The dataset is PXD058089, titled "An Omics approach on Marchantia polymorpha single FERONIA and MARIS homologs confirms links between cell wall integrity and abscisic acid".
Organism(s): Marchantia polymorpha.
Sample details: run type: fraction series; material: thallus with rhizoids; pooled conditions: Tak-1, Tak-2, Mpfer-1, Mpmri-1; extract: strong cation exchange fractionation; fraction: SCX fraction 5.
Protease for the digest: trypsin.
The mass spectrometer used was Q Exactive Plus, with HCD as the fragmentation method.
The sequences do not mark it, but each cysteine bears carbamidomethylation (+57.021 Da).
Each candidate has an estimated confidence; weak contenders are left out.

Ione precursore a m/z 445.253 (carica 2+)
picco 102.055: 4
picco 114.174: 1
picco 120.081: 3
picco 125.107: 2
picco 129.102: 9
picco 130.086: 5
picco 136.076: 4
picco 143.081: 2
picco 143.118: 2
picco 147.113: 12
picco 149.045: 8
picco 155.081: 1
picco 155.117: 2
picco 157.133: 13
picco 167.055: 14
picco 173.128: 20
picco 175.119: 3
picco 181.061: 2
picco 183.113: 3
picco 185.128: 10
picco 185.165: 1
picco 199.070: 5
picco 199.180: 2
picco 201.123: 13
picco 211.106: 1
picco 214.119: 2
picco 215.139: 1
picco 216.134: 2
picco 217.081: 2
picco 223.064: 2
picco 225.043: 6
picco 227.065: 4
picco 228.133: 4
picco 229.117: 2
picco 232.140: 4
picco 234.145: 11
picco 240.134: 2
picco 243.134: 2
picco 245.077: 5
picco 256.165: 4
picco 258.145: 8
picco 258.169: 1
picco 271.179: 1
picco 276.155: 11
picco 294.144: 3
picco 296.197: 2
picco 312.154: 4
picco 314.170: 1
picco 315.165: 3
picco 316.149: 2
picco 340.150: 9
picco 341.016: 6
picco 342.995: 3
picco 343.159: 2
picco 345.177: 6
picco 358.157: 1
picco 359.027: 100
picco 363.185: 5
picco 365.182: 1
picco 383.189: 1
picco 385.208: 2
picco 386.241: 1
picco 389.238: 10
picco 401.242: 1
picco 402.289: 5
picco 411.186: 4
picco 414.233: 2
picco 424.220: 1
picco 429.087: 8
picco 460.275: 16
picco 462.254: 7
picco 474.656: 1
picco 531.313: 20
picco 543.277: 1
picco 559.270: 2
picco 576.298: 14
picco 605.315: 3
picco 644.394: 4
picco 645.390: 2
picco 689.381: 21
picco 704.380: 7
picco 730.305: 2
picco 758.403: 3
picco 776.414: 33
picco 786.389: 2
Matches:
- LSLNVESK, 99%
Mods: none | Calculated monoisotopic mass: 888.4916 Da | Share of listed intensity explained: 33% | Backbone bonds with an ion: 7 of 7 | Stretches of unproven order: none
Annotated peaks: y1 147.113; y2 234.145; y3 363.185; y4 462.254; y5 576.298; y6 689.381; y7 776.414; b2 201.123; y1-H2O 129.102; y1-NH3 130.086; y2-H2O 216.134; y3-H2O 345.177; y5-NH3 559.270; y7-H2O 758.403; b2-H2O 183.113; b3-H2O 296.197; a2 173.128; internal SLN 315.165; internal VES 316.149; internal NVE 343.159; internal SLNV 414.233; immonium E 102.055